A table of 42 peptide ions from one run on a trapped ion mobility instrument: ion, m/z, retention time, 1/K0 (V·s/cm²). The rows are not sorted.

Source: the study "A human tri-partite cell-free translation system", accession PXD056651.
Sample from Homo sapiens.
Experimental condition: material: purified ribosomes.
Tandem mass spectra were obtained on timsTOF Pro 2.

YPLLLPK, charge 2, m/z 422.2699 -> 1/K0 0.776, RT 67.7 min
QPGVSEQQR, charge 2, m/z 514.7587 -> 1/K0 0.825, RT 10.0 min
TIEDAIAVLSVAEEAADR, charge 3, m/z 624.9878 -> 1/K0 0.806, RT 104.4 min
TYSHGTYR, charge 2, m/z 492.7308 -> 1/K0 0.804, RT 9.0 min
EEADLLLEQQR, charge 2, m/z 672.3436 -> 1/K0 0.954, RT 55.0 min
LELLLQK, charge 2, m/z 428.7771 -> 1/K0 0.780, RT 63.3 min
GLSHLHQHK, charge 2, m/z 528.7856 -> 1/K0 0.848, RT 5.3 min
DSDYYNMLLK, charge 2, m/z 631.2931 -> 1/K0 0.942, RT 75.7 min
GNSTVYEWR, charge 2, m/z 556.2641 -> 1/K0 0.850, RT 39.9 min
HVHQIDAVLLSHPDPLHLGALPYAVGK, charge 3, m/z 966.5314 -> 1/K0 1.067, RT 85.1 min
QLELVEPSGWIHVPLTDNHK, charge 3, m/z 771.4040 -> 1/K0 0.951, RT 88.1 min
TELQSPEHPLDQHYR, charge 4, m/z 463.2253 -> 1/K0 0.780, RT 31.6 min
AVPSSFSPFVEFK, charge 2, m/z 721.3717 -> 1/K0 0.989, RT 89.0 min
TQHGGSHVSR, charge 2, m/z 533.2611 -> 1/K0 0.816, RT 0.0 min
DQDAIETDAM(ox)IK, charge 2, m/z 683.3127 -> 1/K0 0.973, RT 41.3 min
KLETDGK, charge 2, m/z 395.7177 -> 1/K0 0.741, RT 5.3 min
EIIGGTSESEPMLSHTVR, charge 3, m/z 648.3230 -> 1/K0 0.924, RT 54.3 min
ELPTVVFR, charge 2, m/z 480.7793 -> 1/K0 0.820, RT 69.0 min
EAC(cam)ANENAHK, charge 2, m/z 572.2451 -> 1/K0 0.862, RT 3.9 min
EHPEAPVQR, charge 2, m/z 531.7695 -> 1/K0 0.827, RT 12.2 min
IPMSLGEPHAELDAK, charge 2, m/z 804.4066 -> 1/K0 1.056, RT 57.1 min
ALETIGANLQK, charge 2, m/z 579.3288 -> 1/K0 0.904, RT 47.8 min
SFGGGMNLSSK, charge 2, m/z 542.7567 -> 1/K0 0.845, RT 39.3 min
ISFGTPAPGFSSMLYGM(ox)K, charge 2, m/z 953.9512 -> 1/K0 1.131, RT 92.5 min
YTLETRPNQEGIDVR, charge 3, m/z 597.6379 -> 1/K0 0.832, RT 45.5 min
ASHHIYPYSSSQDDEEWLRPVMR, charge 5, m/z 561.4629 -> 1/K0 0.852, RT 62.7 min
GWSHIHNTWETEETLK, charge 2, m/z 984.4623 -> 1/K0 1.128, RT 46.1 min
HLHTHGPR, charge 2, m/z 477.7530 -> 1/K0 0.806, RT 3.0 min
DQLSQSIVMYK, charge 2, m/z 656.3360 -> 1/K0 0.938, RT 63.4 min
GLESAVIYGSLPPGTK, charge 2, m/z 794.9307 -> 1/K0 1.098, RT 74.3 min
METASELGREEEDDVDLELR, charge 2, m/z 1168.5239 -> 1/K0 1.262, RT 66.5 min
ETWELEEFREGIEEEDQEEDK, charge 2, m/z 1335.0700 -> 1/K0 1.294, RT 77.3 min
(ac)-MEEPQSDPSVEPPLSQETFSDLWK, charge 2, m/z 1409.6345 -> 1/K0 1.334, RT 104.8 min
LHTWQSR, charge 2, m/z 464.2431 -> 1/K0 0.813, RT 14.2 min
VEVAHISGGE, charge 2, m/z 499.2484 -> 1/K0 0.788, RT 29.8 min
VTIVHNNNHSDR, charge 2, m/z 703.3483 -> 1/K0 0.962, RT 9.2 min
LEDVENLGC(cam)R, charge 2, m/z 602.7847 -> 1/K0 0.879, RT 39.6 min
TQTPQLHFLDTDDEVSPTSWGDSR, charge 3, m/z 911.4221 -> 1/K0 0.985, RT 82.2 min
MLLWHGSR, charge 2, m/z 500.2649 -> 1/K0 0.851, RT 42.7 min
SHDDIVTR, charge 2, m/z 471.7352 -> 1/K0 0.810, RT 11.6 min
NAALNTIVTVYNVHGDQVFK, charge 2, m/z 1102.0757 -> 1/K0 1.257, RT 82.1 min
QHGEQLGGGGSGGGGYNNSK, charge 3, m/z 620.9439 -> 1/K0 0.934, RT 11.1 min